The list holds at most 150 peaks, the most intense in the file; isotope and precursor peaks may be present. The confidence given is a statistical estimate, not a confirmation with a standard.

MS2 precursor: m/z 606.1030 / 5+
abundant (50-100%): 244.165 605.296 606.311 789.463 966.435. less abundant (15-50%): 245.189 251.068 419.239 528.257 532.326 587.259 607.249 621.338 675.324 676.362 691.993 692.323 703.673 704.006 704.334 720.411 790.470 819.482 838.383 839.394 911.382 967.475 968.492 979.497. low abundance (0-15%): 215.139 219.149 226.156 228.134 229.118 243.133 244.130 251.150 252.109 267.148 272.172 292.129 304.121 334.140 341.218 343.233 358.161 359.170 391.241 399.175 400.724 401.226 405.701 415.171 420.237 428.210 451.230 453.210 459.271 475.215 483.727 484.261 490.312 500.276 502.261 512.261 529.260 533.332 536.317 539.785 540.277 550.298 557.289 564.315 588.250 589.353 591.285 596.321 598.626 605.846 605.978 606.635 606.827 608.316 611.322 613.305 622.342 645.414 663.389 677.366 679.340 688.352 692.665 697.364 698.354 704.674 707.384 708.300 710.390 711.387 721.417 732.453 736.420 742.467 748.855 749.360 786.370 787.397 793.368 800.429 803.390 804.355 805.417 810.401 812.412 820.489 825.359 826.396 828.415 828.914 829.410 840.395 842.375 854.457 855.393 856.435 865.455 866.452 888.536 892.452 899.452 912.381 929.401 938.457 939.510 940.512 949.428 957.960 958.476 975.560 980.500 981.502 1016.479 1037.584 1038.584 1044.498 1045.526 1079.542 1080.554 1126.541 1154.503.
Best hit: GHGFITPDDGGKDIFVHISDIEGEFVPK [90%]
Modifications: none
Chemical formula: C138H204N34O43
Calculated monoisotopic mass: 3025.4822 Da
Precursor error: -1.2 ppm
Share of listed intensity explained: 16%
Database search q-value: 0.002
Observed mass: 3025.479 Da
Ions assigned: y2 (244.165), y6 (676.362), b20+++ M+1 (704.006), b20+++ M+2 (704.334), b20+++ (703.673), y8-NH3++ (451.230), b5 (512.261), y4 (490.312), y2-H2O (226.156), y15++ (865.455), b4 (399.175), y6 M+1 (677.366), y7 (805.417), b16++ (828.914), b6 (613.305), y3 (343.233), b20+++ M+3 (704.674), b16++ M+1 (829.410), y7-H2O (787.397), y11-H2O++ (608.316), b3 (252.109), y9-NH3 (1016.479), b23+++ (803.390), b17+++ (598.626)

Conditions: Sample source (organism): Pocillopora acuta. Sample details: material: whole larvae (pool of 10); time: stage 4 settler. Protease for the digest: trypsin. Setup: Q Exactive HF, HCD.